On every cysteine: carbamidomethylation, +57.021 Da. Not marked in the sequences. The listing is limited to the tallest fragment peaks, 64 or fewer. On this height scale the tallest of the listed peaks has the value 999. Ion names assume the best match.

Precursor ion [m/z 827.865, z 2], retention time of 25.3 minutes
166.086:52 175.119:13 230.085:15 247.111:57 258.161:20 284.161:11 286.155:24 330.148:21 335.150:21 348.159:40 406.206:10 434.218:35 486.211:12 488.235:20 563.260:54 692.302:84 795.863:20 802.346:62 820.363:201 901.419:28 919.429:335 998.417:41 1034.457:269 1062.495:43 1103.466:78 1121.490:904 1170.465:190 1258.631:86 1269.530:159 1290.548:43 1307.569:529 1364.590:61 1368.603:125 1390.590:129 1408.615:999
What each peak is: y1 +R at 175.119; y2 +C at 335.150; y3 +V at 434.218; y4 +E at 563.260; y5 +E at 692.302; y6 +Q at 820.363; y7 +V at 919.429; y8 +D at 1034.457; y9 +S at 1121.490; y10 +W at 1307.569; y11 +T at 1408.615; b2 +VM[+15.9949] at 247.111; b3 +T at 348.159; y6-H2O at 802.346; y7-H2O at 901.419; y10-NH3 at 1290.548; b3-CH4SO at 284.161; b3-H2O at 330.148; p-CH4SO(2+) at 795.863
First choice: VM[+15.9949]TWSDVQEEVCR
Confidence in the match: 0.99
Mods: oxidation on M2 | Matched intensity: 78% | Cleavages seen: 11 of 12 | From protein: Acetyl-coenzyme A synthetase (PPAR00522_LOCUS11893, A0A6U0VSC6) | Position in protein: 122-134 | Residues the ladder does not order: V1-M2
Probable second peptide in the scan: WVVVGDENYGEGSSR [z=2] - b2 at 286.155; y4 at 406.206; y9 at 998.417; b9 at 1062.495; y11 at 1170.465; y12 at 1269.530; y13 at 1368.603

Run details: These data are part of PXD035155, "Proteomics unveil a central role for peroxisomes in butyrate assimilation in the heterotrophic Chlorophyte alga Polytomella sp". This sample is of Polytomella sp. SAG 198.80 origin. Sample conditions: strain: SAG 198.80; material: cells; medium: HAP medium with acetate (1 gC/L); time: exponential growth phase. Cleaved with trypsin. Acquired on Q Exactive HF.